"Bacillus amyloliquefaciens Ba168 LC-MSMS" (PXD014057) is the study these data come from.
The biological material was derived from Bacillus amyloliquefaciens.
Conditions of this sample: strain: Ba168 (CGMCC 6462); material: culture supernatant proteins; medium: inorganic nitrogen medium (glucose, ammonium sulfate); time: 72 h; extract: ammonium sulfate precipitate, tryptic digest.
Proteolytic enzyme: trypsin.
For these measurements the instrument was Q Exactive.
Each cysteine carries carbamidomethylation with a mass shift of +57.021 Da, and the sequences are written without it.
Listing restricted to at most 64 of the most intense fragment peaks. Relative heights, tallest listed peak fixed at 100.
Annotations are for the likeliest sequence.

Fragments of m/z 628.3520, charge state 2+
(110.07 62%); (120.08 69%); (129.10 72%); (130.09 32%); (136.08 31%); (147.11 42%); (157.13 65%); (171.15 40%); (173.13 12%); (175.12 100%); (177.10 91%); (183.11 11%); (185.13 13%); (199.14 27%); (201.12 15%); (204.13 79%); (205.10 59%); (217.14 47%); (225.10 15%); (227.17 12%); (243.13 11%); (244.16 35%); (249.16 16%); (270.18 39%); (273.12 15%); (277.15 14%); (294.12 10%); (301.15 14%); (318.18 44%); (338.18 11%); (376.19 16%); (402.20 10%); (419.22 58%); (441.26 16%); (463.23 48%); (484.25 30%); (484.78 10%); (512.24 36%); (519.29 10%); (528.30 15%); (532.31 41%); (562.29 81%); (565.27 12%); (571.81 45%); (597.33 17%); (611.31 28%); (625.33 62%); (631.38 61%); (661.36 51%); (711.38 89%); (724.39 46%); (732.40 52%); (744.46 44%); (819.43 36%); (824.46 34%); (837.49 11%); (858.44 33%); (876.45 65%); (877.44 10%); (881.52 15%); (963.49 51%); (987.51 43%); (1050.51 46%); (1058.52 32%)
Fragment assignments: y1 +K = 147.11, y2 +G = 204.13, y3 +N = 318.18, y4 +T = 419.22, y5 +I = 532.31, y6 +V = 631.38, y7 +L = 744.46, y8 +H = 881.52, y8++ = 441.26, y9++ +S = 484.78, y10++ +S = 528.30, y11++ +S = 571.81, b2 +LS = 201.12, b5 +SSH = 512.24, b6 +L = 625.33, b7 +V = 724.39, b8 +I = 837.49, y1-H2O = 129.10, y1-NH3 = 130.09, y3-NH3 = 301.15, y4-NH3 = 402.20, y10-H2O++ = 519.29, b2-H2O = 183.11, a2 = 173.13, a5 = 484.25, a6 = 597.33, internal-TNG = 273.12, internal-SHL = 338.18, imm(H) = 110.07
Ranking:
1. LSSSHLVITNGK, 99%
Elemental formula: C54H94N16O18
Mass error: -3.0 ppm
Bonds covered: 11 of 11
Precursor neutral mass: 1254.689 Da